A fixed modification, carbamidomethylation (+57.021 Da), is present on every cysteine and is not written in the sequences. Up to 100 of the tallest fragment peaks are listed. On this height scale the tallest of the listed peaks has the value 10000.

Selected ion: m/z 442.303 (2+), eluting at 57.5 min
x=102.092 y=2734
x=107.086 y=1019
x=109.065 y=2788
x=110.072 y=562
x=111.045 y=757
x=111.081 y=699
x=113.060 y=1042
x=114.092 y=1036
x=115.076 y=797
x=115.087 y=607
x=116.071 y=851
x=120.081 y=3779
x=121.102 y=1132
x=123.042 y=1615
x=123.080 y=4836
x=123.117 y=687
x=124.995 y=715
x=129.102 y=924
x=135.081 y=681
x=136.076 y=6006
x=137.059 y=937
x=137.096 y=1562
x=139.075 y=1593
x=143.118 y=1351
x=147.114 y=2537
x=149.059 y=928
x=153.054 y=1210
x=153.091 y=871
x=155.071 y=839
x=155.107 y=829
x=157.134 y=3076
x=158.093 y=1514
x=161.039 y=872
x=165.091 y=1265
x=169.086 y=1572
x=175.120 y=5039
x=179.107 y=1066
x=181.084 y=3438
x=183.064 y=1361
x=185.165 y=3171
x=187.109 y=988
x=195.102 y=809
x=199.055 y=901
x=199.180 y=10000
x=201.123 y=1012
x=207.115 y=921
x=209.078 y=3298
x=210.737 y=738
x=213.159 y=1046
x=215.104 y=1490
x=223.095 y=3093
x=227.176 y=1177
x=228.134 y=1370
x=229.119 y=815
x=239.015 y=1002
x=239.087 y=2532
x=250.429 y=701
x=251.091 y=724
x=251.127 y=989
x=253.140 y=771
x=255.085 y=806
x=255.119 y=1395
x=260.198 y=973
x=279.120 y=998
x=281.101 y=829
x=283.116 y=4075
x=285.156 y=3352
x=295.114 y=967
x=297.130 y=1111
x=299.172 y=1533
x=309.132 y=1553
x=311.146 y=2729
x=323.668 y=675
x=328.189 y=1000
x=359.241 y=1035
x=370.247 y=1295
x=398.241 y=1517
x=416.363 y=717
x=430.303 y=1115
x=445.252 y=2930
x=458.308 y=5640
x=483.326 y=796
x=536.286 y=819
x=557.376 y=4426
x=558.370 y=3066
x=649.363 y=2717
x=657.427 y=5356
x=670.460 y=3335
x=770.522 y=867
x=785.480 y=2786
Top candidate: LIVQGLIK (secure)
Chemical formula: C42H78N10O10
Calculated monoisotopic mass: 882.5902 Da
Share of listed intensity explained: 16%
Cleavages seen: 6 of 7
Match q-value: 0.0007
Protein: Uncharacterized protein (PTTT1_LOCUS41998, A0A8J9SC95)
Protein positions: 85-92
Order not fixed by the main ion series: G5-L6
Matched peaks:
| m/z | ion |
|---|---|
| 129.102 | y1-H2O+ |
| 147.114 | y1+ |
| 199.180 | a2+ |
| 227.176 | b2+ |
| 260.198 | y2+ |
| 430.303 | y4+ |
| 558.370 | y5+ |
| 657.427 | y6+ |
| 770.522 | y7+ |
Likely interfering peptide: VDLVVLAR [z=2] - y1+ 175.120, b2+ 215.104, b3+ 328.189, y3+ 359.241, y4+ 458.308, y5+ 557.376, y6+ 670.460

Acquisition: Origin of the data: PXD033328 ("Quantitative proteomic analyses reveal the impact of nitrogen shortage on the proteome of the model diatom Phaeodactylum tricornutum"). Derived from Phaeodactylum tricornutum. The sample: strain: Pt1 CCMP2561; material: cells; time: 7 days. The proteins underwent trypsin digestion. Fragment spectra were generated by HCD and measured on Q Exactive HF.